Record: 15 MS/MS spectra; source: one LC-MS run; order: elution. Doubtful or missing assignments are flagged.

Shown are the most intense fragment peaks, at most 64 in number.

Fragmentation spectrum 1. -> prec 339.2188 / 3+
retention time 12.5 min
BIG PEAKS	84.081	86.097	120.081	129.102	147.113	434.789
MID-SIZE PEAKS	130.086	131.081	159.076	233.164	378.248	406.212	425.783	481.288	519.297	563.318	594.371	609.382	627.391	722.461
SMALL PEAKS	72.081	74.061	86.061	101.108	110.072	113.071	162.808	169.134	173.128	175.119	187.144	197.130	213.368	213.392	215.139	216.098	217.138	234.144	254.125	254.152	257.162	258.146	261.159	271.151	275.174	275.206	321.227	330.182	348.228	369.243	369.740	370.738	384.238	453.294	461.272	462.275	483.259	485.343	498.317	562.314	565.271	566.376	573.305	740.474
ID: FLNRPIKK (prob. 99%)
Theoretical neutral mass: 1014.6338 Da
Intensity explained: 67%
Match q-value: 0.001
Order taken from the database: P5-I6
Peak labels: [(147.11, "y1"), (74.06, "y1++"), (275.21, "y2"), (485.34, "y4"), (321.23, "y5++"), (378.25, "y6++"), (434.79, "y7++"), (261.16, "b2"), (129.10, "y1-H2O"), (130.09, "y1-NH3"), (369.74, "y6-NH3++"), (233.16, "a2"), (271.15, "int NR"), (384.24, "int LNR"), (481.29, "int LNRP"), (84.08, "Imm-K-NH3"), (86.10, "Imm-L/I"), (101.11, "Imm-K"), (120.08, "Imm-F")]

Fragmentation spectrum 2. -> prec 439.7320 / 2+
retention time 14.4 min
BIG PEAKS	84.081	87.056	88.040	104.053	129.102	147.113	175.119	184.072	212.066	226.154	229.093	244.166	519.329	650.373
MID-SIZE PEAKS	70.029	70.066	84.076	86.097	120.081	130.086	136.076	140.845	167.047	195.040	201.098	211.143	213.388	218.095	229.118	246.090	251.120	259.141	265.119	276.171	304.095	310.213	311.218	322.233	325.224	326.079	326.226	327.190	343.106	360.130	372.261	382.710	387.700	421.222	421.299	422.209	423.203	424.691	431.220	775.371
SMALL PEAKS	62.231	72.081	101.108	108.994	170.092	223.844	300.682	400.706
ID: NNMFKPK (prob. 99%)
Theoretical neutral mass: 877.4480 Da
Intensity explained: 63%
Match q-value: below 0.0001
Order taken from the database: none
Peak labels: [(147.11, "y1"), (244.17, "y2"), (372.26, "y3"), (519.33, "y4"), (650.37, "y5"), (382.71, "y6++"), (229.09, "b2"), (360.13, "b3"), (129.10, "y1-H2O"), (130.09, "y1-NH3"), (226.15, "y2-H2O"), (212.07, "b2-NH3"), (343.11, "b3-NH3"), (87.06, "a1"), (201.10, "a2"), (431.22, "parent-NH3++"), (218.10, "int NM-CO"), (246.09, "int NM"), (276.17, "int FK"), (70.07, "Imm-P"), (84.08, "Imm-K-NH3"), (101.11, "Imm-K"), (104.05, "Imm-M"), (120.08, "Imm-F")]

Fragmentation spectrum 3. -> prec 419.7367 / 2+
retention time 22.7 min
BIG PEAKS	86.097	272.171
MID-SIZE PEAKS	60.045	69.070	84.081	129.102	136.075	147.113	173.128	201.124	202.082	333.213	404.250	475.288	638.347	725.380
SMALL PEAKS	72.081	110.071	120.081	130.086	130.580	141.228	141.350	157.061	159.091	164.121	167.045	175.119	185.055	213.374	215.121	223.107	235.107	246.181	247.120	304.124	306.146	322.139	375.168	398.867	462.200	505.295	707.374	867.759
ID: ISYAASVK (prob. 99%)
Theoretical neutral mass: 837.4596 Da
Intensity explained: 71%
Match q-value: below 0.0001
Order taken from the database: none
Peak labels: [(147.11, "y1"), (246.18, "y2"), (333.21, "y3"), (404.25, "y4"), (475.29, "y5"), (638.35, "y6"), (725.38, "y7"), (201.12, "b2"), (129.10, "y1-H2O"), (130.09, "y1-NH3"), (707.37, "y7-H2O"), (173.13, "a2"), (235.11, "int YA"), (306.15, "int YAA"), (322.14, "int SYA"), (60.05, "Imm-S"), (72.08, "Imm-V"), (84.08, "Imm-K-NH3"), (86.10, "Imm-L/I"), (136.08, "Imm-Y")]

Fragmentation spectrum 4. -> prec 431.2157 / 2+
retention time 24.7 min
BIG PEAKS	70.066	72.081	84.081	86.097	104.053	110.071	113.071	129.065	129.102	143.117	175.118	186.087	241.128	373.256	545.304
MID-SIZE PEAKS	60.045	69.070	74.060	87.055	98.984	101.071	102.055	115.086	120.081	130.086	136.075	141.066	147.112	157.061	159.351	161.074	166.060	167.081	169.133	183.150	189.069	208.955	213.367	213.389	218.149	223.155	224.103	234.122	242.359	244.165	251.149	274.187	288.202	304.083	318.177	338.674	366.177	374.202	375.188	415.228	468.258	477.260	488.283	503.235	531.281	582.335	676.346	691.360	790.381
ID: AGGMGDVVR (prob. 99%)
Theoretical neutral mass: 860.4174 Da
Intensity explained: 31%
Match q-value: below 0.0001
Order taken from the database: none
Peak labels: [(175.12, "y1"), (274.19, "y2"), (373.26, "y3"), (488.28, "y4"), (545.30, "y5"), (676.35, "y6"), (338.67, "y6++"), (790.38, "y8"), (129.07, "b2"), (186.09, "b3"), (101.07, "a2"), (72.08, "Imm-V"), (104.05, "Imm-M")]

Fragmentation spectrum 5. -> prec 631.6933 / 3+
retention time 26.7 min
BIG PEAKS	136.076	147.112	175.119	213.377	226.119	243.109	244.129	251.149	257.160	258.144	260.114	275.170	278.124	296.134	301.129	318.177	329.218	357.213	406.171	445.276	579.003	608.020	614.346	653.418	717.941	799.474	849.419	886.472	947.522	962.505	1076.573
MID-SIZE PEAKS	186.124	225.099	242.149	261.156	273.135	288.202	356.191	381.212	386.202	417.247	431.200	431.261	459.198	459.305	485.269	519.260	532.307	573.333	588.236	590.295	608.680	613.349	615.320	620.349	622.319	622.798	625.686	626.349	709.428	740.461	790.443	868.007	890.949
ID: ASHYEAPIRKPLVIGNK (prob. 99%)
Theoretical neutral mass: 1892.0632 Da
Intensity explained: 39%
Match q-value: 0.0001
Order taken from the database: A1-S2, A6-K10, P11-V13
Peak labels: [(147.11, "y1"), (261.16, "y2"), (318.18, "y3"), (431.26, "y4"), (740.46, "y7"), (653.42, "y12++"), (717.94, "y13++"), (799.47, "y14++"), (868.01, "y15++"), (579.00, "y15+++"), (296.13, "b3"), (459.20, "b4"), (588.24, "b5"), (244.13, "y2-NH3"), (709.43, "y13-NH3++"), (278.12, "b3-H2O"), (431.20, "a4"), (625.69, "parent-H2O+++"), (136.08, "Imm-Y")]

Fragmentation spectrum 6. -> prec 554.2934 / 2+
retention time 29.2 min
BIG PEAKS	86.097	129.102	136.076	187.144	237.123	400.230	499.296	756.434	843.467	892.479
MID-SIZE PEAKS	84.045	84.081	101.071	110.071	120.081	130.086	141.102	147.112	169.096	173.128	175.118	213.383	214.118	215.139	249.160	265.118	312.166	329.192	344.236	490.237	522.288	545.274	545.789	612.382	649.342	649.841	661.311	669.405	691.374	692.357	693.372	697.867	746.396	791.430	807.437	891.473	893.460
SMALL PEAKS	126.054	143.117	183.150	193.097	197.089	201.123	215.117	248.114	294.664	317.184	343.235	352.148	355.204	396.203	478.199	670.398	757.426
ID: TYSSGIVAPGR (prob. 99%)
Theoretical neutral mass: 1106.5720 Da
Intensity explained: 48%
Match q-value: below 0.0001
Order taken from the database: T1-Y2, P9-G10
Peak labels: [(175.12, "y1"), (329.19, "y3"), (400.23, "y4"), (499.30, "y5"), (612.38, "y6"), (669.41, "y7"), (756.43, "y8"), (843.47, "y9"), (265.12, "b2"), (352.15, "b3"), (312.17, "y3-NH3"), (478.20, "b5-H2O"), (237.12, "a2"), (141.10, "int AP-CO"), (169.10, "int AP"), (86.10, "Imm-L/I"), (136.08, "Imm-Y")]

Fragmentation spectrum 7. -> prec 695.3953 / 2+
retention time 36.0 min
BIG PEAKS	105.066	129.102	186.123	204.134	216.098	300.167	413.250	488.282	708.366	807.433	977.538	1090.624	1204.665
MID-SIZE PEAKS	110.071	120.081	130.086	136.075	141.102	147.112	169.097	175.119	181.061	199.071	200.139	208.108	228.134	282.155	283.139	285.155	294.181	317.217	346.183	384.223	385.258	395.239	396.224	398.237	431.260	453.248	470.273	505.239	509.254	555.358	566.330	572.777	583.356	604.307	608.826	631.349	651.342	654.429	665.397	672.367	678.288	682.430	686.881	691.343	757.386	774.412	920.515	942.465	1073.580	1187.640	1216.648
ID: GKNLGIVGYGNIGK (prob. 99%)
Theoretical neutral mass: 1388.7776 Da
Intensity explained: 79%
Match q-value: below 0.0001
Order taken from the database: G1-K2
Peak labels: [(147.11, "y1"), (204.13, "y2"), (317.22, "y3"), (431.26, "y4"), (488.28, "y5"), (651.34, "y6"), (708.37, "y7"), (807.43, "y8"), (920.52, "y9"), (977.54, "y10"), (1090.62, "y11"), (1204.67, "y12"), (186.12, "b2"), (300.17, "b3"), (413.25, "b4"), (470.27, "b5"), (583.36, "b6"), (682.43, "b7"), (1073.58, "b11"), (129.10, "y1-H2O"), (130.09, "y1-NH3"), (691.34, "y7-NH3"), (1187.64, "y12-NH3"), (169.10, "b2-NH3"), (282.16, "b3-H2O"), (283.14, "b3-NH3"), (395.24, "b4-H2O"), (396.22, "b4-NH3"), (453.25, "b5-NH3"), (566.33, "b6-NH3"), (665.40, "b7-NH3"), (555.36, "a6"), (654.43, "a7"), (686.88, "parent-NH3++"), (200.14, "int NL-CO"), (228.13, "int NL"), (285.16, "int NLG"), (398.24, "int NLGI"), (136.08, "Imm-Y")]

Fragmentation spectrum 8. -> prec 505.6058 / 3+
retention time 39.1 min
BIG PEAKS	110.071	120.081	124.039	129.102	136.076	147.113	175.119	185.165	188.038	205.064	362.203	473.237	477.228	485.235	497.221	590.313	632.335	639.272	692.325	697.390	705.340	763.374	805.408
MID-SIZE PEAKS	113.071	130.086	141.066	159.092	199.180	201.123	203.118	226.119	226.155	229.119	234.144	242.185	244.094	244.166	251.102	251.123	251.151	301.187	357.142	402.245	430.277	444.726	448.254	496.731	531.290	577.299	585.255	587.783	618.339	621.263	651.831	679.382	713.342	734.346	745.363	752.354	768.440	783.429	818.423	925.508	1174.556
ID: VLKPDGSIDLDGASK (prob. 99%)
Theoretical neutral mass: 1513.7988 Da
Intensity explained: 35%
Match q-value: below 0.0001
Order taken from the database: V1-L2, P4-S7, G12-A13
Peak labels: [(147.11, "y1"), (234.14, "y2"), (362.20, "y4"), (477.23, "y5"), (590.31, "y6"), (705.34, "y7"), (818.42, "y8"), (1174.56, "y12"), (587.78, "y12++"), (651.83, "y13++"), (697.39, "b7"), (925.51, "b9"), (129.10, "y1-H2O"), (130.09, "y1-NH3"), (679.38, "b7-H2O"), (632.34, "b13-H2O++"), (185.17, "a2"), (244.09, "int DGA"), (357.14, "int PDGS"), (585.26, "int PDGSID")]
Looks chimeric with: GM(ox)LDEFGPK, charge 2, m/z 505.24; its peaks: b2 205.06, y2 244.17, y3 301.19, y4 448.25, y5 577.30, y6 692.33, y7 805.41

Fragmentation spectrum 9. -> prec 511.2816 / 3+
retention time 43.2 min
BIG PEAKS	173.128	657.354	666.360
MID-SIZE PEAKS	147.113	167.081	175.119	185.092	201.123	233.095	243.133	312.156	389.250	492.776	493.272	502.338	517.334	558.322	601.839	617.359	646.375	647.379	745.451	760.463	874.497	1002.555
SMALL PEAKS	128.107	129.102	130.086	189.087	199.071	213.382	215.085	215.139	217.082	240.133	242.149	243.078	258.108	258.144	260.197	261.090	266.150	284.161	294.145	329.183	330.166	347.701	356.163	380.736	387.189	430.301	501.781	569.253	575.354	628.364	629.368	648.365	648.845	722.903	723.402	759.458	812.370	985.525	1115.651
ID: SLESLQEKDLTIR (prob. 99%)
Theoretical neutral mass: 1530.8253 Da
Intensity explained: 72%
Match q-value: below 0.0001
Order taken from the database: T11-I12
Peak labels: [(175.12, "y1"), (389.25, "y3"), (502.34, "y4"), (617.36, "y5"), (745.45, "y6"), (874.50, "y7"), (1002.56, "y8"), (501.78, "y8++"), (558.32, "y9++"), (601.84, "y10++"), (666.36, "y11++"), (722.90, "y12++"), (201.12, "b2"), (330.17, "b3"), (985.53, "y8-NH3"), (492.78, "y8-H2O++"), (493.27, "y8-NH3++"), (657.35, "y11-H2O++"), (312.16, "b3-H2O"), (173.13, "a2"), (189.09, "int ES-CO"), (199.07, "int ES-H2O"), (215.14, "int LT"), (217.08, "int ES"), (240.13, "int EK-H2O"), (242.15, "int LQ"), (243.13, "int LE"), (258.11, "int QE"), (258.14, "int EK"), (329.18, "int SLQ"), (723.40, "y12++ iso1")]

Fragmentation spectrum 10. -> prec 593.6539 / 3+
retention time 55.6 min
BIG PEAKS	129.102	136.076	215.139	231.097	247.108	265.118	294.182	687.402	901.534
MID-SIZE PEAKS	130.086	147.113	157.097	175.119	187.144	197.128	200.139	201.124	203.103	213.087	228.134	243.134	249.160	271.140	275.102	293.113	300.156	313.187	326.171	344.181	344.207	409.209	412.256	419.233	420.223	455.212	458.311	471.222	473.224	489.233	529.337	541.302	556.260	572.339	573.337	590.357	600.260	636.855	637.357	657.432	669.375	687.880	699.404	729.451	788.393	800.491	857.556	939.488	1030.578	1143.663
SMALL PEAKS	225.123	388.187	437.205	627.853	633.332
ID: EYLTELETIPSKVEK (prob. 99%)
Theoretical neutral mass: 1777.9349 Da
Intensity explained: 52%
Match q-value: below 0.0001
Order taken from the database: E1-Y2, L3-T4, S11-E14
Peak labels: [(147.11, "y1"), (590.36, "y5"), (687.40, "y6"), (344.21, "y6++"), (800.49, "y7"), (901.53, "y8"), (1030.58, "y9"), (1143.66, "y10"), (572.34, "y10++"), (636.86, "y11++"), (293.11, "b2"), (129.10, "y1-H2O"), (130.09, "y1-NH3"), (627.85, "y11-H2O++"), (275.10, "b2-H2O"), (388.19, "b3-H2O"), (489.23, "b4-H2O"), (265.12, "a2"), (313.19, "int PSK"), (326.17, "int LTE-H2O"), (344.18, "int LTE"), (412.26, "int PSKV"), (473.22, "int TELE"), (541.30, "int PSKVE"), (136.08, "Imm-Y"), (637.36, "y11++ iso1")]

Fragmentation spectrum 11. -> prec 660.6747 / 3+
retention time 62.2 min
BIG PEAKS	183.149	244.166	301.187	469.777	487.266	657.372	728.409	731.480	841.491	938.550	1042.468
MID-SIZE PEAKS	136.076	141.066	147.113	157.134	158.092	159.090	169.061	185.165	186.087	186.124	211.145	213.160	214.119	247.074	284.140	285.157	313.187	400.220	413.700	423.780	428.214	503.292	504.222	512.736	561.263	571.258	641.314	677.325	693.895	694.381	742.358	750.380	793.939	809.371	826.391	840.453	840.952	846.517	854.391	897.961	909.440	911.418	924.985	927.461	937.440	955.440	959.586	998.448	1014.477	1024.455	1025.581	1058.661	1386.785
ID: ANDNRPWTSPIAGIWGPK (prob. 99%)
Theoretical neutral mass: 1979.0013 Da
Intensity explained: 68%
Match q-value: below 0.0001
Order taken from the database: A1-N2, N4-R5, P6-W7, G13-I14
Peak labels: [(147.11, "y1"), (244.17, "y2"), (301.19, "y3"), (487.27, "y4"), (657.37, "y6"), (728.41, "y7"), (841.49, "y8"), (938.55, "y9"), (469.78, "y9++"), (1025.58, "y10"), (840.45, "y15++"), (897.96, "y16++"), (186.09, "b2"), (571.26, "b5"), (854.39, "b7"), (955.44, "b8"), (1042.47, "b9"), (169.06, "b2-NH3"), (1024.46, "b9-H2O"), (512.74, "b9-H2O++"), (561.26, "b10-H2O++"), (158.09, "a2"), (826.39, "a7"), (1014.48, "a9"), (183.15, "int PI-CO"), (211.15, "int PI"), (284.14, "int PW"), (159.09, "Imm-W"), (840.95, "y15++ iso1")]

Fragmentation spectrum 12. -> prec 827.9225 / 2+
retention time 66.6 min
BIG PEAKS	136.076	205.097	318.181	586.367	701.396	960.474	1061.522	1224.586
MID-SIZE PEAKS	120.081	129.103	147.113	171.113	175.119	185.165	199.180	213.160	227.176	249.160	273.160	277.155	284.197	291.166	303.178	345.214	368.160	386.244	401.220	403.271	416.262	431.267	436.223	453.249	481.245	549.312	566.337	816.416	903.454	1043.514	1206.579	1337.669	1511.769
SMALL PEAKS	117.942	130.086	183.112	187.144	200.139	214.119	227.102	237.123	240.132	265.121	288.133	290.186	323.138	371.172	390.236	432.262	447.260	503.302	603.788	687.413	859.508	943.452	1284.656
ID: FGLLYTGSDDGLIQR (prob. 99%)
Theoretical neutral mass: 1653.8362 Da
Intensity explained: 77%
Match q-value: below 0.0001
Order taken from the database: F1-G2, G11-L12
Peak labels: [(175.12, "y1"), (303.18, "y2"), (416.26, "y3"), (586.37, "y5"), (701.40, "y6"), (816.42, "y7"), (903.45, "y8"), (960.47, "y9"), (1061.52, "y10"), (1224.59, "y11"), (1337.67, "y12"), (205.10, "b2"), (318.18, "b3"), (431.27, "b4"), (943.45, "y9-NH3"), (1043.51, "y10-H2O"), (1206.58, "y11-H2O"), (603.79, "y11-H2O++"), (290.19, "a3"), (403.27, "a4"), (171.11, "int GL"), (199.18, "int LL-CO"), (227.18, "int LL"), (237.12, "int YT-CO"), (249.16, "int LY-CO"), (265.12, "int YT"), (277.16, "int LY"), (284.20, "int GLL"), (390.24, "int LLY"), (447.26, "int GLLY"), (120.08, "Imm-F"), (136.08, "Imm-Y")]

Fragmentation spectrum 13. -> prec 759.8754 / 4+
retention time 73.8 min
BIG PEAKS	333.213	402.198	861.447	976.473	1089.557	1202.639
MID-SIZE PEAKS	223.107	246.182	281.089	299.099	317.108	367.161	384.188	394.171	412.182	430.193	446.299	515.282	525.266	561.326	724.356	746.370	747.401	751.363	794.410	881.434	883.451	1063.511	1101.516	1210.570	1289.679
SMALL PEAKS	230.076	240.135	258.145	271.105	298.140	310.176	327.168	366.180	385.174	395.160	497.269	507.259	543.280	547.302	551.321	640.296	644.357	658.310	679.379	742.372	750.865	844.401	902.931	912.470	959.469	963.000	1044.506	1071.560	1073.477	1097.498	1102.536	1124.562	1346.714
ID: HNLSISGGSEDLKYYASLGYSDQGAIYK (prob. 90%)
Theoretical neutral mass: 3035.4512 Da
Intensity explained: 11%
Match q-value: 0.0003
Order taken from the database: H1-D11, K13-Y14, Y15-L18, G24-I26, Y27-K28
Peak labels: [(310.18, "y2"), (551.32, "y5"), (679.38, "y6"), (794.41, "y7"), (881.43, "y8"), (1044.51, "y9"), (1101.52, "y10"), (1097.50, "b11"), (1210.57, "b12"), (751.36, "b14++"), (547.30, "b5-H2O"), (742.37, "b14-H2O++"), (902.93, "b17-H2O++"), (959.47, "b18-H2O++")]

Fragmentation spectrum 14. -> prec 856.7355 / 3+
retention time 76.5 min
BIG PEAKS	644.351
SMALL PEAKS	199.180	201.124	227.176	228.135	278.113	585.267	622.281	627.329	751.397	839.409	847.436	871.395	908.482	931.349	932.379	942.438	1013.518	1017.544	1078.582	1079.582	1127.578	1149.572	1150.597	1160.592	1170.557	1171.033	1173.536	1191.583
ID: WGGADFGDGISSINPDDIASM(ox)SVLK (prob. 60%); else another sequence or form (prob. 40%)
Peak labels: [(751.40, "y7"), (1191.58, "y11")]

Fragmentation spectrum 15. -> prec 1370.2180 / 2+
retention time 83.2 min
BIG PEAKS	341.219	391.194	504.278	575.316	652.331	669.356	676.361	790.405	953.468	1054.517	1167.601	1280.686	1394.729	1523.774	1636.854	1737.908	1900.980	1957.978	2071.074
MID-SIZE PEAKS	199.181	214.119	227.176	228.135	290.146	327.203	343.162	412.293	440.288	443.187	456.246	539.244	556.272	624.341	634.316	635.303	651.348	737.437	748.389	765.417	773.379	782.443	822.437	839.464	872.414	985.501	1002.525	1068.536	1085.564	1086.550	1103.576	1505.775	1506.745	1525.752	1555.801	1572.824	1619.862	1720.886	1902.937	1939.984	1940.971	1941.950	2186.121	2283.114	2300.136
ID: ILNVNDLGYTLENLLTYNTALTDR (prob. 99%)
Theoretical neutral mass: 2738.4127 Da
Intensity explained: 91%
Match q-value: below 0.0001
Order taken from the database: N5-D6, D23-R24
Peak labels: [(290.15, "y2"), (391.19, "y3"), (504.28, "y4"), (575.32, "y5"), (676.36, "y6"), (790.41, "y7"), (953.47, "y8"), (1054.52, "y9"), (1167.60, "y10"), (1280.69, "y11"), (1394.73, "y12"), (1523.77, "y13"), (1636.85, "y14"), (1737.91, "y15"), (1900.98, "y16"), (1957.98, "y17"), (2071.07, "y18"), (2300.14, "y20"), (227.18, "b2"), (341.22, "b3"), (440.29, "b4"), (669.36, "b6"), (782.44, "b7"), (839.46, "b8"), (1002.53, "b9"), (1103.58, "b10"), (1572.82, "b14"), (773.38, "y7-NH3"), (1505.78, "y13-H2O"), (1506.75, "y13-NH3"), (1720.89, "y15-NH3"), (1939.98, "y17-H2O"), (1940.97, "y17-NH3"), (2283.11, "y20-NH3"), (651.35, "b6-H2O"), (652.33, "b6-NH3"), (765.42, "b7-NH3"), (822.44, "b8-NH3"), (985.50, "b9-NH3"), (1085.56, "b10-H2O"), (1086.55, "b10-NH3"), (1555.80, "b14-NH3"), (199.18, "a2"), (412.29, "a4"), (214.12, "int NV"), (228.14, "int LN"), (327.20, "int LNV"), (343.16, "int NDL"), (443.19, "int NVND")]

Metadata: Origin (species): Maribacter sp. MAR_2009_72. Sample details: strain: MAR_2009_72 (DSM 29384); material: cells; medium: HaHa_100V with 0.3 g/L casamino acids; treatment: galactose; dose: 2 g/L; time: harvest at OD600 0.25. The proteins underwent trypsin digestion. MS instrument: Q Exactive HF | fragmentation: HCD.